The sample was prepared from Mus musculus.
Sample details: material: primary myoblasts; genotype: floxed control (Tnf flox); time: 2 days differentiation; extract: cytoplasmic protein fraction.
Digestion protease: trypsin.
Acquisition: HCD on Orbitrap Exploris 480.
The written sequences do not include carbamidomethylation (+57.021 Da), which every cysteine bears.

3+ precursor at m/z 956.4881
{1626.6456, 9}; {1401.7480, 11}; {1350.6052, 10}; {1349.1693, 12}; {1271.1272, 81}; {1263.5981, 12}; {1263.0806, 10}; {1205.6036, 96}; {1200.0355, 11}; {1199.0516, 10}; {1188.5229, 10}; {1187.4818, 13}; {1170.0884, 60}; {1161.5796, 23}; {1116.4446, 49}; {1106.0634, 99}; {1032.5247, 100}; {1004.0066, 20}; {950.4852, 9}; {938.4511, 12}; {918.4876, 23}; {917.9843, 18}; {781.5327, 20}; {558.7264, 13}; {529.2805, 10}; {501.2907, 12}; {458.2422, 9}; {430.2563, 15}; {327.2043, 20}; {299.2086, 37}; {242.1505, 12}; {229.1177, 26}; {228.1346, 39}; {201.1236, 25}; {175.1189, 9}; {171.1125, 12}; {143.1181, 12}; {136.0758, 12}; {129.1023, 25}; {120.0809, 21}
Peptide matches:
1) GLGVMAQFGGDNYRPFCTDALPLLVR | almost certain, 99%
Molecular formula: C128H199N35O36S2
Precursor mass error: +5.8 ppm
Intensity explained: 73%
Backbone bonds with an ion: 13 of 25
Protein match: Importin-5 (Ipo5, Q8BKC5)
Position in protein: 928-953
Taxon: Mus musculus
Neutral mass: 2866.442 Da
Peptide ends: one end was not made by the enzyme
Peak labels:
{1626.6456, 9} = ?; {1401.7480, 11} = y12; {1350.6052, 10} = ?; {1349.1693, 12} = y24²⁺; {1271.1272, 81} = y22²⁺; {1263.5981, 12} = ?; {1263.0806, 10} = ?; {1205.6036, 96} = y21²⁺; {1200.0355, 11} = ?; {1199.0516, 10} = ?; {1188.5229, 10} = ?; {1187.4818, 13} = ?; {1170.0884, 60} = y20²⁺; {1161.5796, 23} = y20-NH3²⁺; {1116.4446, 49} = ?; {1106.0634, 99} = y19²⁺; {1032.5247, 100} = y18²⁺; {1004.0066, 20} = y17²⁺; {950.4852, 9} = prec-H2O³⁺; {938.4511, 12} = ?; {918.4876, 23} = y15²⁺ M+1; {917.9843, 18} = y15²⁺; {781.5327, 20} = y7; {558.7264, 13} = ?; {529.2805, 10} = b6; {501.2907, 12} = ?; {458.2422, 9} = b5; {430.2563, 15} = ?; {327.2043, 20} = b4; {299.2086, 37} = y5²⁺; {242.1505, 12} = ?; {229.1177, 26} = ?; {228.1346, 39} = b3; {201.1236, 25} = ?; {175.1189, 9} = y1; {171.1125, 12} = b2; {143.1181, 12} = a2; {136.0758, 12} = Y immonium; {129.1023, 25} = ?; {120.0809, 21} = F immonium